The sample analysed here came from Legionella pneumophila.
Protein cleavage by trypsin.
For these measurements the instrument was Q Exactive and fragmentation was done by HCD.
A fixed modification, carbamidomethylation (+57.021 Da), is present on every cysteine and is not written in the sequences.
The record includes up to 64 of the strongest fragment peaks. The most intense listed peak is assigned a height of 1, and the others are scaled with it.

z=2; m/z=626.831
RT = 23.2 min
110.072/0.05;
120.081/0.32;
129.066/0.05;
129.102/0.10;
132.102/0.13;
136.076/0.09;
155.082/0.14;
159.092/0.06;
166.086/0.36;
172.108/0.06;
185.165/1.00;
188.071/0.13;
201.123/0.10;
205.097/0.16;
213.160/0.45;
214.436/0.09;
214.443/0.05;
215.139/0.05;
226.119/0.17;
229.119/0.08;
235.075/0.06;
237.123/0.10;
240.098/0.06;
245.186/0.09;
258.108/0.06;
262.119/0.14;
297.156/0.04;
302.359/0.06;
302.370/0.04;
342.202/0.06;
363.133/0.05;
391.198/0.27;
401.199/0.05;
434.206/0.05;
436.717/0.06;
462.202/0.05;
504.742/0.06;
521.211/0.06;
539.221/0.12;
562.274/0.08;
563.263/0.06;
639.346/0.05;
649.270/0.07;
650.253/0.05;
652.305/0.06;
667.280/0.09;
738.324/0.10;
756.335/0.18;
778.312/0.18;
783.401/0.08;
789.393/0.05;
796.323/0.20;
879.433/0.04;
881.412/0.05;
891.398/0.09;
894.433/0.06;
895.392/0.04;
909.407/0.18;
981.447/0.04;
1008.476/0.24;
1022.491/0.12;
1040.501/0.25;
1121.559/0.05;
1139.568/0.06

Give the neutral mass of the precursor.
The neutral mass is 1251.647 Da, from (m/z − 1.00728) × 2.

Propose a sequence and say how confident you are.
IVEQGSHQELL
Conf.: 99%

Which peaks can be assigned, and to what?
110.072 (H immonium) | 132.102 (y1) | 185.165 (a2) | 213.160 (b2) | 245.186 (y2) | 342.202 (b3) | 504.742 (b9++) | 639.346 (y5) | 783.401 (y7) | 879.433 (b8) | 894.433 (y8-NH3) | 1008.476 (b9) | 1022.491 (y9-H2O) | 1040.501 (y9) | 1121.559 (b10) | 1139.568 (y10)

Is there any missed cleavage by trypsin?
None.

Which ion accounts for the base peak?
m/z 185.165 is due to a2, that is, the first 2 residues (IV), charge 1+, minus CO.